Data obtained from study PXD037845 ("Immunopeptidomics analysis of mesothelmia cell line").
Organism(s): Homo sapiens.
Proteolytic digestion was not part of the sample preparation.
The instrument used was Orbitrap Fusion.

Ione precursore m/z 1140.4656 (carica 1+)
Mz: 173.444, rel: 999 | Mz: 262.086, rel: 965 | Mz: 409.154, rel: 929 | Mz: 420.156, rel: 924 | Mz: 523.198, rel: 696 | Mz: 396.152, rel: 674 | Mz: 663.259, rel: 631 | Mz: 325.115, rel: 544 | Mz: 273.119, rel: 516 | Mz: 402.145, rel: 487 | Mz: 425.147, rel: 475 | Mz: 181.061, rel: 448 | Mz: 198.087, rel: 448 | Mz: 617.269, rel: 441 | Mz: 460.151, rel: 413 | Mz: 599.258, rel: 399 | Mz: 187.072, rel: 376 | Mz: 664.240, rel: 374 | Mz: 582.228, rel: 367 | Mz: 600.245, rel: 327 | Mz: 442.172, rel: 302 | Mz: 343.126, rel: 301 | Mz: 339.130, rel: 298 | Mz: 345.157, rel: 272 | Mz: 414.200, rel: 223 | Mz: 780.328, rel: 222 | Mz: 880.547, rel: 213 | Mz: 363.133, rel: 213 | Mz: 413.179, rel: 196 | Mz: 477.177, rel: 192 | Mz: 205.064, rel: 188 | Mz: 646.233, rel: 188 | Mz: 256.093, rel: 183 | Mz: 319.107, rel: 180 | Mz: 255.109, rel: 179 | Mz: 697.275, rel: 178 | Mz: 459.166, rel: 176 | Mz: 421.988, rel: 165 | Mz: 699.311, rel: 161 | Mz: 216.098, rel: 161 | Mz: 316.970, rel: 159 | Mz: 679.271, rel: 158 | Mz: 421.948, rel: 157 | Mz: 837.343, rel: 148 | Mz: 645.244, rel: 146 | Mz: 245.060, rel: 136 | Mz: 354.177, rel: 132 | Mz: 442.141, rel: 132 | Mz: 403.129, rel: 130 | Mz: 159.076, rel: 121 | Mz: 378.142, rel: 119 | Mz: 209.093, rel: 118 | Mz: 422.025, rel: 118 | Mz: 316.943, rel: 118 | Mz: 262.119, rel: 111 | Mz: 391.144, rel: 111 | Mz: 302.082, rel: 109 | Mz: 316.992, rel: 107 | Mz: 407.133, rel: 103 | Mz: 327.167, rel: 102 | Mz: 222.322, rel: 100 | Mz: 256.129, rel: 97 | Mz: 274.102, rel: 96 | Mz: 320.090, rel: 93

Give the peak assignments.
y2	262.119
y3	409.154
y4	523.198
y7	780.328
b2	187.072
b3	274.102
y3-64	345.157
y3-18	391.144
y6-64	617.269
y6-18	663.259
y6-17	664.240
a2	159.076

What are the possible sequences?
GESSVGTNM(+15.99)GW - 0.99

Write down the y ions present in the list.
y2, y3, y4 and y7.

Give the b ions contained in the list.
b2 and b3.

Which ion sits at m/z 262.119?
The peak at m/z 262.119 is the ion y2, which here means the last 2 residues (GW), charge 1+.